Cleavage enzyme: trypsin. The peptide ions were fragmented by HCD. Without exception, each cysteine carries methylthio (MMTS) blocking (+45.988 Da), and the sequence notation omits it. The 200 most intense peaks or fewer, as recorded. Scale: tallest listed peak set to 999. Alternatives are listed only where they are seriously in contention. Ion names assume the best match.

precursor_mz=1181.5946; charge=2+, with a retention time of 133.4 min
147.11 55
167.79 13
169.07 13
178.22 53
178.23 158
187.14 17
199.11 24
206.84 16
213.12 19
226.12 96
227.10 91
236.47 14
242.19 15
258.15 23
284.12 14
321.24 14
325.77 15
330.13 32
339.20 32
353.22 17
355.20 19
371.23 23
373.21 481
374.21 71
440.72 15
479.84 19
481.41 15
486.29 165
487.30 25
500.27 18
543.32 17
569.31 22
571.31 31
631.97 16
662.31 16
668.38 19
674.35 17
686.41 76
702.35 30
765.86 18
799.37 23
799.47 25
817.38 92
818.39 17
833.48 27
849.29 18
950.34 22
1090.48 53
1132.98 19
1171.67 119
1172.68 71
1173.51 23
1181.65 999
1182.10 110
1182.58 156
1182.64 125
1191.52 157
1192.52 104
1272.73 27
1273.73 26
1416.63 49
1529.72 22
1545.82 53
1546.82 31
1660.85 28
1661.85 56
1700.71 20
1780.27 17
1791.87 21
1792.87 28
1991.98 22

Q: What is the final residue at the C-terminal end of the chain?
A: K, lysine.

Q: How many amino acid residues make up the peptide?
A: 21 residues long.

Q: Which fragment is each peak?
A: 147.11 is y1 +K, 373.21 is y3 +PE, 486.29 is y4 +L, 686.41 is y6 +TV, 833.48 is y7 +F, 1171.67 is y10 +PQL, 1272.73 is y11 +T, 1545.82 is y14 +GSE, 1660.85 is y15 +D, 1791.87 is y16 +M, 1991.98 is y18 +EA, 242.19 is b2 +KI, 371.23 is b3 +E, 500.27 is b4 +E, 571.31 is b5 +A, 702.35 is b6 +M, 817.38 is b7 +D, 1090.48 is b10 +GSE, 1191.52 is b11 +T, 1416.63 is b13 +PQ, 1529.72 is b14 +L, 258.15 is y2-H2O, 355.20 is y3-H2O, 353.22 is b3-H2O, 799.37 is b7-H2O, 1173.51 is b11-H2O, 543.32 is a5, 199.11 is TP internal, 226.12 is PQ internal, 227.10 is PE internal, 330.13 is EEA internal, 339.20 is PQL internal, 374.21 is y3 isotope, 487.30 is y4 isotope, 818.39 is b7 isotope, 1172.68 is y10 isotope, 1192.52 is b11 isotope, 1273.73 is y11 isotope, 1546.82 is y14 isotope, 1661.85 is y15 isotope, 1792.87 is y16 isotope

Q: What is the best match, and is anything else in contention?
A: KIEEAMDGSETPQLFTVLPEK
Match confidence: 99%
Alternatives: nothing close